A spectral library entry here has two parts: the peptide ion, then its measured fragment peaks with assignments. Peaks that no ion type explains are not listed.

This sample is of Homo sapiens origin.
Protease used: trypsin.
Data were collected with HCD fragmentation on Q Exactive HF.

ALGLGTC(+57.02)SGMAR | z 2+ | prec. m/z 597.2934
(157.134 56) a2
(158.092 6) y1-17
(175.119 56) y1
(185.129 37) b2
(228.134 12) internal GLG
(242.150 65) b3
(329.182 8) internal GLGT
(411.170 7) y8-18^2
(434.215 12) y4
(521.251 15) y5
(681.277 27) y6
(782.326 18) y7
(821.343 10) y8-18
(839.349 100) y8
(952.430 12) y9
(1009.454 43) y10
How sure: almost certain, 99%

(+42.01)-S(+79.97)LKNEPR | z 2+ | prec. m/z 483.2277
(175.120 6) y1
(225.124 7) b2-98
(255.147 3) y2-17
(272.173 54) y2
(322.181 14) y5^2
(353.219 6) b3-98
(401.216 9) y3
(434.238 100) precursor-98^2
(515.259 47) y4
(596.306 12) b5-98
(643.354 24) y5
How sure: almost certain, 99%